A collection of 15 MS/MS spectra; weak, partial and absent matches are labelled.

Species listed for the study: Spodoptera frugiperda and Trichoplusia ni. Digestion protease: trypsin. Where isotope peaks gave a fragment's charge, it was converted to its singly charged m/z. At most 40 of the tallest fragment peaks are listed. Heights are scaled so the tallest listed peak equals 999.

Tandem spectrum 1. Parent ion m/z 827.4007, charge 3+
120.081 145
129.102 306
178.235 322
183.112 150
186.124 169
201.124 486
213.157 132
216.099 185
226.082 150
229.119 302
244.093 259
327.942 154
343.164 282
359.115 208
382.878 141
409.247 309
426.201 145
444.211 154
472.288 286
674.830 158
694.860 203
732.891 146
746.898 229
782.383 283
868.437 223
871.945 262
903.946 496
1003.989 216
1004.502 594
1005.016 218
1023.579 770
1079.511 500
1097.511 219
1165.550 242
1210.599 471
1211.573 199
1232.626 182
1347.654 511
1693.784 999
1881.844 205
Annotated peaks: y3 +YVK at 409.25 | y7 at 868.44 | y9 +ND at 1097.51 | y10 +L at 1210.60 | y11 +H at 1347.65 | y14 +MSQ at 1693.78 | y15^2 +I at 903.95 | y17^2 +SL at 1003.99 | b2 +LD at 229.12 | b3 +N at 343.16 | y1-18 at 129.10 | y9-18 at 1079.51 | a2 at 201.12 | internal-SQ at 216.10 | internal-NE-18 at 226.08 | internal-NE at 244.09 | internal-NESL at 444.21
Best hit: LDNESLIMSQHLNDTKDDYVK picked at isotope +2 [0.99]
PTMs: none | Monoisotopic mass: 2477.1744 Da | Cleavages seen: 10 of 20

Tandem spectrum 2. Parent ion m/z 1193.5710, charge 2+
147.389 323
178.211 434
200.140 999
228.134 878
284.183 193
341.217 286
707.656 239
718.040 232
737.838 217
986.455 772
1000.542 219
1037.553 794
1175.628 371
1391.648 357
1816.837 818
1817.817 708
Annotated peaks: y9 at 986.46 | y12 +YEI at 1391.65 | y16 at 1816.84 | b2 +NI at 228.13 | b3 +I at 341.22 | a2 at 200.14
Best hit: NIINNPEAQYEIGSHVEDQSK picked at isotope +1 [0.90]
PTMs: none | Monoisotopic mass: 2384.1244 Da | Cleavages seen: 5 of 20

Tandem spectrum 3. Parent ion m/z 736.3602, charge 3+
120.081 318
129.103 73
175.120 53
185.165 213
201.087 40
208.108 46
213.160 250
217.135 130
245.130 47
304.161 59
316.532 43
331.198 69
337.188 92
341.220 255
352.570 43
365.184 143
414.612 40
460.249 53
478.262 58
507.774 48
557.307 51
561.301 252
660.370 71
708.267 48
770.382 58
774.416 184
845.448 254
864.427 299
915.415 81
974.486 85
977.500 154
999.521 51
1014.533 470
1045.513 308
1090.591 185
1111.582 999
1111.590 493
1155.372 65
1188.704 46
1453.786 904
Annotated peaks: y1 +R at 175.12 | y2 +E at 304.16 | y4 +GV at 460.25 | y5 +T at 561.30 | y6 +V at 660.37 | y7 +N at 774.42 | y8 +A at 845.45 | y9 +E at 974.49 | y10 +A at 1045.51 | b9 at 915.42 | Imm-F at 120.08
Best hit: QGLEDVGDTFVAEANVTGVER picked at isotope +1 [0.99]
PTMs: none | Monoisotopic mass: 2205.0550 Da | Cleavages seen: 10 of 20

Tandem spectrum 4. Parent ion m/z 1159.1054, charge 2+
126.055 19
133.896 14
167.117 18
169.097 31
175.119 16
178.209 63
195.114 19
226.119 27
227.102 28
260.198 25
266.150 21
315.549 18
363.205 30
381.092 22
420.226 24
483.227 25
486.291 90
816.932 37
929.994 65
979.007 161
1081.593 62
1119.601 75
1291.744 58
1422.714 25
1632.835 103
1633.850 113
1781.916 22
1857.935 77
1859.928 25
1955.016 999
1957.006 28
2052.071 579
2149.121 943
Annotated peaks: y1 +R at 175.12 | y10 at 1119.60 | y13 +STD at 1422.71 | y15 +PL at 1632.84 | y15^2 at 816.93 | y18 +PGA at 1857.94 | y19 +P at 1955.02 | y20 +P at 2052.07 | y21 +P at 2149.12 | b2 +PA at 169.10 | b3 +P at 266.15 | b4 +P at 363.21 | internal-PP-28 at 167.12 | internal-PP at 195.11 | internal-PGA at 226.12 | internal-PPPGA at 420.23 | y15+i at 1633.85
Best hit: PAPPPPGAPLSTDSSTISLLQDR [0.90]
PTMs: none | Monoisotopic mass: 2316.1961 Da | Cleavages seen: 8 of 22

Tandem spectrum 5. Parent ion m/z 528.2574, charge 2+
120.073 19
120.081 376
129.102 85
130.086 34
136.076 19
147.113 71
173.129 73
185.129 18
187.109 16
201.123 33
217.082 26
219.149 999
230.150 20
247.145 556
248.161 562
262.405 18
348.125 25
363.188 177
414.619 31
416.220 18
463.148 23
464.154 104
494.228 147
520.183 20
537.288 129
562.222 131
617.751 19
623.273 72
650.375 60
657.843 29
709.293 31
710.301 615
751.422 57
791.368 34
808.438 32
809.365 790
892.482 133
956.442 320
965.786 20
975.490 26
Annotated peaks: y1 +K at 147.11 | y2 +T at 248.16 | y3 +N(+0.98) at 363.19 | y4 +M at 494.23 | y5 +E at 623.27 | y6 +S at 710.30 | y7 +V at 809.37 | y8 +F at 956.44 | b2 +VF at 247.15 | y1-18 at 129.10 | y1-17 at 130.09 | y2-18 at 230.15 | y7-18 at 791.37 | a2 at 219.15 | internal-VS at 187.11 | internal-SE at 217.08 | internal-SEM at 348.13 | internal-SEMN(+0.98) at 463.15 | Imm-F at 120.08
Best hit: VFVSEMN(+0.98)TK [0.99]
PTMs: deamidation on N7 | Monoisotopic mass: 1054.5005 Da | Cleavages seen: 8 of 8

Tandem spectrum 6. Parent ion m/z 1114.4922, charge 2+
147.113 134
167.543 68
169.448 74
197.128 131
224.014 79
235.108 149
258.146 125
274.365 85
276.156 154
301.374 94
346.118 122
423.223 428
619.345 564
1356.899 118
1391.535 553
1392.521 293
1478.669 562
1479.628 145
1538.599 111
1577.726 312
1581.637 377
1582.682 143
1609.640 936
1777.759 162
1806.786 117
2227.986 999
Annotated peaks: y1 +K at 147.11 | y2 +E at 276.16 | y3 +F at 423.22 | y5 +PV at 619.35 | y13 at 1478.67 | y14 +V at 1577.73 | b2 +YA at 235.11 | b13 at 1391.54 | b14 +F at 1538.60 | b15 +A at 1609.64 | y2-18 at 258.15 | a15 at 1581.64 | parent at 2227.99 | internal-PV at 197.13 | internal-AC(+57.02)N at 346.12
Best hit: YAAC(+57.02)NAVGQMSTDFAPVFEK, carrying a sodium ion in place of a proton (+21.982 Da) at an undetermined site [0.40]

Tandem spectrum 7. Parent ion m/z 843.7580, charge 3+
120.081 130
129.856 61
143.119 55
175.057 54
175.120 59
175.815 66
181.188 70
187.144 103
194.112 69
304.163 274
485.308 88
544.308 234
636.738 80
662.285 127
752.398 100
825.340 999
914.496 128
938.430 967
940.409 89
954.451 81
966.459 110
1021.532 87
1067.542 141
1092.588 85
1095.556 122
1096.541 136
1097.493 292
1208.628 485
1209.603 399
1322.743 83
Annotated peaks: y1 +R at 175.12 | y2 +E at 304.16 | y5 +NED at 662.29 | y6 +Y at 825.34 | y7 +I at 938.43 | b5 at 544.31 | b7 +AH at 752.40 | b10 +N(+0.98)DL at 1095.56 | b11 +L at 1208.63 | Imm-F at 120.08
Best hit: SPIVFAHN(+0.98)DLLLGNVIYNEDER [0.90]
PTMs: deamidation on N8 | Monoisotopic mass: 2528.2547 Da | Cleavages seen: 9 of 21

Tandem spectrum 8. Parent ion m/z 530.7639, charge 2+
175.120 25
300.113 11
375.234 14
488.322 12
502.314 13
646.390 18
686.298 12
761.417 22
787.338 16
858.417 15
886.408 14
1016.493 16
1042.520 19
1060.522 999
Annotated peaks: y1 +R at 175.12 | y3 +TV at 375.23 | y4 +L at 488.32 | y6 +SA at 646.39 | y7 +D at 761.42 | b2 +C(+39.99)R at 300.11 | b6 at 686.30 | b7 +T at 787.34 | b8 +V at 886.41 | a8 at 858.42 | parent at 1060.52
Best hit: C(+39.99)RDSALTVR [0.40]

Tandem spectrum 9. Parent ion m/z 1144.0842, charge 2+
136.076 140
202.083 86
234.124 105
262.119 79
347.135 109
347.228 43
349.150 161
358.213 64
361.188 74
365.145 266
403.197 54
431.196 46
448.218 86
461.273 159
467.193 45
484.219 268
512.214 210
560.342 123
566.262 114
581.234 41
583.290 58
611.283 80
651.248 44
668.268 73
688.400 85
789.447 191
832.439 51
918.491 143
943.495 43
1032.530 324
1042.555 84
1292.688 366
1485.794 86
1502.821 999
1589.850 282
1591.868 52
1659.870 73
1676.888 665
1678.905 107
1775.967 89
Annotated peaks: y3 +SIK at 347.23 | y4 +N at 461.27 | y5 +V at 560.34 | y6 +Q at 688.40 | y7 +T at 789.45 | y8 +E at 918.49 | y9 +N at 1032.53 | y11 +FL at 1292.69 | y13 +PI at 1502.82 | y14 +S at 1589.85 | y15 +S at 1676.89 | y16 +V at 1775.97 | b3 +YSN at 365.15 | b4 +F at 512.21 | b5 +V at 611.28 | y13-17 at 1485.79 | y15-17 at 1659.87 | b3-18 at 347.14 | a4 at 484.22 | a5 at 583.29 | internal-SN at 202.08 | internal-NF-28 at 234.12 | internal-NF at 262.12 | internal-SNF at 349.15 | internal-PIF at 358.21 | internal-NFV at 361.19 | internal-SNFV at 448.22 | Imm-Y at 136.08
Best hit: YSNFVSSPIFLNETQVNSIK [0.99]
PTMs: none | Monoisotopic mass: 2286.1532 Da | Cleavages seen: 13 of 19

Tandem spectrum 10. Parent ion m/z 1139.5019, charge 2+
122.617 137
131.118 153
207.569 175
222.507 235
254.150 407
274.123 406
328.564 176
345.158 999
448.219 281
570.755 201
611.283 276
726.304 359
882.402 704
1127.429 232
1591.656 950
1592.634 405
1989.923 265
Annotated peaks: y3 +WDK at 448.22 | y4 +Y at 611.28 | y5 +D at 726.30 | y7 +GV at 882.40 | y14 at 1591.66 | b2 +LC(+57.02) at 274.12 | b3 +A at 345.16
Best hit: LC(+57.02)AVSGVGAYSSEN(+0.98)GVDYWDK [0.90]
PTMs: carbamidomethylation on C2 and deamidation on N14 | Monoisotopic mass: 2276.9896 Da | Cleavages seen: 7 of 20

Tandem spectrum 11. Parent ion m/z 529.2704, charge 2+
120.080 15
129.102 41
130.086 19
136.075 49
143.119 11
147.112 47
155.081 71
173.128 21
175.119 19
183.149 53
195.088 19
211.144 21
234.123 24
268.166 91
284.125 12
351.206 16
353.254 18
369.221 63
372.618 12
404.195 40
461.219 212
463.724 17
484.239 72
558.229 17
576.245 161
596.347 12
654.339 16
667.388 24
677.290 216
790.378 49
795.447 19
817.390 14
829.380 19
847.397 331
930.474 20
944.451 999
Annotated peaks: y1 +K at 147.11 | y3 +PC(+57.02) at 404.20 | y4 +G at 461.22 | y5 +N(+0.98) at 576.25 | y6 +T at 677.29 | y7 +L at 790.38 | y8 +G at 847.40 | y9 +P at 944.45 | b2 +LP at 211.14 | b3 +G at 268.17 | b7 at 654.34 | y1-18 at 129.10 | y1-17 at 130.09 | y8-18 at 829.38 | y9-18^2 at 463.72 | a2 at 183.15 | internal-PG at 155.08 | internal-PGLTN(+0.98) at 484.24
Best hit: LPGLTN(+0.98)GPC(+57.02)K [0.99]
PTMs: deamidation on N6 and carbamidomethylation on C9 | Monoisotopic mass: 1056.5274 Da | Cleavages seen: 8 of 9

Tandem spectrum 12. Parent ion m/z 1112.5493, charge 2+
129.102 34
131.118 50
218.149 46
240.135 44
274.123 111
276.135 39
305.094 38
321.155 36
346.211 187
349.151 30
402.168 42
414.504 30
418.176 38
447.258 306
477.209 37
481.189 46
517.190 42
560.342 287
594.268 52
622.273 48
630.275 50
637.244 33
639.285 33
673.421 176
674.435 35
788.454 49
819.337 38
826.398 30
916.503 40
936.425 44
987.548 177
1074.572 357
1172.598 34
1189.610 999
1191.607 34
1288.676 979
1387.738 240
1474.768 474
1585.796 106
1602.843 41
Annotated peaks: y2 +AK at 218.15 | y4 +GA at 346.21 | y5 +T at 447.26 | y6 +L at 560.34 | y7 +I at 673.42 | y8 +D at 788.45 | y9 +Q at 916.50 | y10 +A at 987.55 | y11 +S at 1074.57 | y12 +N(+0.98) at 1189.61 | y13 +V at 1288.68 | y14 +V at 1387.74 | y15 +S at 1474.77 | y16 +Q at 1602.84 | b2 +LC(+57.02) at 274.12 | b4 +GS at 418.18 | b6 +GF at 622.27 | b9 +QSV at 936.43 | y1-18 at 129.10 | y12-17 at 1172.60 | y16-17 at 1585.80 | b8-18 at 819.34 | a6 at 594.27 | internal-FQ at 276.14 | internal-C(+57.02)GS at 305.09 | internal-GSGF at 349.15
Best hit: LC(+57.02)GSGFQSVVN(+0.98)SAQDILTGAAK [0.98]
PTMs: carbamidomethylation on C2 and deamidation on N11 | Monoisotopic mass: 2223.0841 Da | Cleavages seen: 16 of 21

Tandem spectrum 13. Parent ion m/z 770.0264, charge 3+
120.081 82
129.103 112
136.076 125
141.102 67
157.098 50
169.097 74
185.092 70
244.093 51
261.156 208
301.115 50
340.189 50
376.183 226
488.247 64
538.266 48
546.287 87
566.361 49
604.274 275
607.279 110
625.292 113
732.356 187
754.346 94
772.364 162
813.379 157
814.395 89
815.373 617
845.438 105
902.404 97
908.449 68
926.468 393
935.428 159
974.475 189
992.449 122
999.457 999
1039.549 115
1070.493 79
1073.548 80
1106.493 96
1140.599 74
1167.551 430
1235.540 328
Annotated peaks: y2 +NK at 261.16 | y3 +N(+0.98) at 376.18 | y5 +GI at 546.29 | y7 +GE at 732.36 | y8 +L at 845.44 | y9 +E at 974.48 | y10 +V at 1073.55 | b5 at 538.27 | b6 +S at 625.29 | b7 +F at 772.36 | b8 +Y at 935.43 | b9 +G at 992.45 | b10 +N at 1106.49 | b11 +E at 1235.54 | y1-18 at 129.10 | b6-18 at 607.28 | b7-18 at 754.35 | internal-GEG at 244.09 | internal-GNE at 301.12 | Imm-F at 120.08 | Imm-Y at 136.08
Best hit: HIDTASFYGNEVELGEGIN(+0.98)NK [0.95]
PTMs: deamidation on N19 | Monoisotopic mass: 2307.0655 Da | Cleavages seen: 13 of 20

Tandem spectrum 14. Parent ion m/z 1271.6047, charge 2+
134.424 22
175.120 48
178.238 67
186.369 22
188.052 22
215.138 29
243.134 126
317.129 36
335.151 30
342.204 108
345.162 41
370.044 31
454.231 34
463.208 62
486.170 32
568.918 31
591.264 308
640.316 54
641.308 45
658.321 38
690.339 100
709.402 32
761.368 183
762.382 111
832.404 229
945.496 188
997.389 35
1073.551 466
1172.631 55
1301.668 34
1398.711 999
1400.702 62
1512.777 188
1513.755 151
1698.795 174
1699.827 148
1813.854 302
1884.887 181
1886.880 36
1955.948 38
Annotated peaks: y1 +R at 175.12 | y2 +C(+57.02) at 335.15 | y3 +Q at 463.21 | y4 +Q at 591.26 | y5 +V at 690.34 | y6 +A at 761.37 | y7 +A at 832.40 | y8 +L at 945.50 | y9 +Q at 1073.55 | y10 +V at 1172.63 | y11 +E at 1301.67 | y12 +P at 1398.71 | y13 +N(+0.98) at 1513.76 | y15 +GE at 1699.83 | y16 +N at 1813.85 | y17 +A at 1884.89 | y18 +A at 1955.95 | b2 +EL at 243.13 | b3 +V at 342.20 | b6 +MNA at 658.32 | b6-18 at 640.32 | b6-17 at 641.31 | a2 at 215.14 | internal-MNA at 317.13 | internal-VMN at 345.16 | internal-PEVQ at 454.23
Best hit: ELVMNAANGEN(+0.98)PEVQLAAVQQC(+57.02)R [0.75]; ELVMNAAN(+0.98)GENPEVQLAAVQQC(+57.02)R [0.15]
Too few site-determining ions to place the modification firmly.

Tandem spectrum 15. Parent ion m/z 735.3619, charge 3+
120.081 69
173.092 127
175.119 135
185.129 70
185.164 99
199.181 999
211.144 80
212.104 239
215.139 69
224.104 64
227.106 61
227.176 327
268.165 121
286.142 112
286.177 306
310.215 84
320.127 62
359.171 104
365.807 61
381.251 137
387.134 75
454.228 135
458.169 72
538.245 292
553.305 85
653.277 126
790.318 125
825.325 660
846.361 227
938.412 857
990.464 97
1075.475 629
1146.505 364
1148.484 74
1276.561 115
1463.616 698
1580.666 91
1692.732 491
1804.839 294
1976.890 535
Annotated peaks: y1 +R at 175.12 | y4 +TMM at 538.25 | y5 +D at 653.28 | y7 +GD at 825.33 | y8 +L at 938.41 | y9 +H at 1075.48 | y10 +A at 1146.51 | y13 +GME at 1463.62 | y15^2 +LD at 846.36 | y18 +TAL at 1976.89 | b2 +II at 227.18 | b3-18 at 310.22 | b4-18 at 381.25 | a2 at 199.18 | internal-TA at 173.09 | internal-AL at 185.13 | internal-IT at 215.14 | internal-ITA-18 at 268.17 | internal-LDG at 286.14 | internal-ITA at 286.18
Best hit: IITALLDGMEAHLGDDTMMR picked at isotope +1 [0.90]
PTMs: none | Monoisotopic mass: 2202.0483 Da | Cleavages seen: 10 of 19